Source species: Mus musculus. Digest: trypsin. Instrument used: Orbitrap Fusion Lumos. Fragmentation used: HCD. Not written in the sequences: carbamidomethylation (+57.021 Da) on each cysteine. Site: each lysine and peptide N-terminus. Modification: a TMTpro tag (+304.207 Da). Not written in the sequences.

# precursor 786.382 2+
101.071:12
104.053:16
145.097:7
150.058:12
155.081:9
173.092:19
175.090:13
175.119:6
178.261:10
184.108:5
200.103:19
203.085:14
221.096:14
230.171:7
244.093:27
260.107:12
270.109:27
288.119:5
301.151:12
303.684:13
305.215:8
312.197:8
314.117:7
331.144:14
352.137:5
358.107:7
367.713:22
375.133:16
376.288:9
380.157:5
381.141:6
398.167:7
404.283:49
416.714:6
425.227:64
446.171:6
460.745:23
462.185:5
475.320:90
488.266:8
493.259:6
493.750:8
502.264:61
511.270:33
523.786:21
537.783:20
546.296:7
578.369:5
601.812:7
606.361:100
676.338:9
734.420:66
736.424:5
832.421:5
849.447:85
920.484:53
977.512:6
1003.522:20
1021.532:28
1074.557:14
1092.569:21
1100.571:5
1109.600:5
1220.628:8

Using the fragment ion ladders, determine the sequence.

Precursor m/z 786.382, charge 2+, neutral mass 1570.749 Da.

y-ion ladder, read starting at the C-terminus, from H2O plus a proton (19.018):
y1 150.058: +131.040 = M
y2 221.096: +71.038 = A
y3 352.137: +131.041 = M
Remainder from the last y ion to MH+: 1219.62 = unidentified residues

b series from the N-terminal end, starting value H+ (1.007):
b1 404.283: +403.276 = V with the terminal +304.21
b2 475.320: +71.037 = A
b3 606.361: +131.041 = M
b4 734.420: +128.059 = Q
b5 849.447: +115.027 = D
b6 920.484: +71.037 = A
b7 1021.532: +101.048 = T
b8 1092.569: +71.037 = A
b9 1220.628: +128.059 = Q
(MH+ - H2O) less the final b ion: 333.12 = possibly M(+15.99) + W (order not shown)

Answer: the peptide is VAMQDATAQMAM, with calculated mass 1570.748 Da.

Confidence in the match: 99%
Annotation:
* 101.071 = imm. Q
* 104.053 = imm. M
* 145.097 = internal-AT-28
* 150.058 = y1
* 155.081 = internal-AT-18
* 173.092 = internal-AT
* 200.103 = internal-AQ
* 203.085 = y2-18
* 221.096 = y2
* 244.093 = internal-QD
* 260.107 = internal-MQ
* 270.109 = internal-DAT-18
* 288.119 = internal-DAT
* 301.151 = internal-TAQ
* 305.215 = intact tag
* 331.144 = internal-AMQ
* 352.137 = y3
* 375.133 = internal-MQD
* 376.288 = a1
* 404.283 = b1
* 446.171 = internal-AMQD
* 462.185 = y4-18
* 475.320 = b2
* 578.369 = a3
* 606.361 = b3
* 734.420 = b4
* 832.421 = b5-17
* 849.447 = b5
* 920.484 = b6
* 1003.522 = b7-18
* 1021.532 = b7
* 1074.557 = b8-18
* 1092.569 = b8
* 1220.628 = b9